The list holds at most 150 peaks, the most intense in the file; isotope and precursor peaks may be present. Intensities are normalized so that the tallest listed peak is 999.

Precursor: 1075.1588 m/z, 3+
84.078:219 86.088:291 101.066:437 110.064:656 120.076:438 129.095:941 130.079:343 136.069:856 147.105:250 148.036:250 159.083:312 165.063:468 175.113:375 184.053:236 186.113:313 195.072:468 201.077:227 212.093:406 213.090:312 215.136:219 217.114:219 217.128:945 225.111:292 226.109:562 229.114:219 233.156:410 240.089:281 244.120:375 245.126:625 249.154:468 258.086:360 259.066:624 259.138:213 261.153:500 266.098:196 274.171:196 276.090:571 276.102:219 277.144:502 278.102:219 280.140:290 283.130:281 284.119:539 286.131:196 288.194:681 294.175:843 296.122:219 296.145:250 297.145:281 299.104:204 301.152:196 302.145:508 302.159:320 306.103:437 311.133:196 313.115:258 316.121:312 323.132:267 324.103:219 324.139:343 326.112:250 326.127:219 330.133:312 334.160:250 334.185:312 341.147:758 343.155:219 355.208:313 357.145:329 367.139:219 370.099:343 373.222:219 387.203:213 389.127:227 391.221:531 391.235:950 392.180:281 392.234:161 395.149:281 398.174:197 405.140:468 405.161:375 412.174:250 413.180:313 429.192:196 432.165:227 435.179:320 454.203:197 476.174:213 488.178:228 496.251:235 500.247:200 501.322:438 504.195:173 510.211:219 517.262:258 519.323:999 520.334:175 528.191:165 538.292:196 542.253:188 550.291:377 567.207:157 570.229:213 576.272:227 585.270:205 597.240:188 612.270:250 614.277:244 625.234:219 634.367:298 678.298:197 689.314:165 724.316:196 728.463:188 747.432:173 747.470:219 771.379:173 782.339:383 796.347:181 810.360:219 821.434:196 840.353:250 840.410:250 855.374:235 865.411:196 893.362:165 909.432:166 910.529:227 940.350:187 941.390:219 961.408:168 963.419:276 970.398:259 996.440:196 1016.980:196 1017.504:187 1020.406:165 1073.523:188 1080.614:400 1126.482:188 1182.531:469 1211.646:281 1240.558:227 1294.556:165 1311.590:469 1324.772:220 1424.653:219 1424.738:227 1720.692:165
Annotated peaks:
ion	m/z
y3	391.235
y4	519.323
y5	634.367
y6	747.432
y9	1080.614
y10	1211.646
b2	276.102
b3	405.140
b4	476.174
y3-H2O	373.222
y4-H2O	501.322
b2-H2O	258.086
b3-CH4SO	341.147
Candidates:
  M[Oxidation]QEAS[Phospho]NGKDTMTGHWEIMGLYIDKPFK	55%
  M[Oxidation]QEASNGKDT[Phospho]MTGHWEIMGLYIDKPFK	20%
  M[Oxidation]QEASNGKDTMT[Phospho]GHWEIMGLYIDKPFK	15%
Same sequence; the site is what is uncertain.
Protein: Phosphopentomutase (drm, P46353)
Position in protein: 78-104
Species: Bacillus subtilis
Measured neutral mass: 3222.455 Da

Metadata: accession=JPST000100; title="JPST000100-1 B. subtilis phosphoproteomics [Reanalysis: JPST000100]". Sample species: Bacillus subtilis. Experimental condition: extract: phosphopeptide enrichment. The peptides come from proteins digested with trypsin. Tandem mass spectra were obtained on TripleTOF 5600.